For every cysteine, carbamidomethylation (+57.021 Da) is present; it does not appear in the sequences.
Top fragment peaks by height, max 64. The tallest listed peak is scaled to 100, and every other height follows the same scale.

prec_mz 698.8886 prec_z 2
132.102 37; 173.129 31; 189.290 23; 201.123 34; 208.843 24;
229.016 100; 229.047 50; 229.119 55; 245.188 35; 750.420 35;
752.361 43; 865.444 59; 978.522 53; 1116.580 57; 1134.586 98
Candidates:
* LDTDGIHLLSSLL [99%]
Mods: none; Monoisotopic mass: 1395.7609 Da; Matched intensity: 56%; Protein: Cyclin-dependent kinase 18 (CDK18, Q07002); Stretches of unproven order: L1-D2, T3-H7
Explained peaks: b11-H2O = 1134.59; b8 = 865.44; b2 = 229.12; b9 = 978.52; b7 = 752.36; y1 = 132.10; y2 = 245.19; a2 = 201.12

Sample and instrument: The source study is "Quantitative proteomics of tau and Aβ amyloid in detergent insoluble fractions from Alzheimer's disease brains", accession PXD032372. Sampled organism(s): Homo sapiens. Sample details: material: frontal cortex; clinical group: Alzheimer's disease. Protein cleavage by trypsin. Fragmentation was carried out by HCD, with Orbitrap Eclipse as the instrument.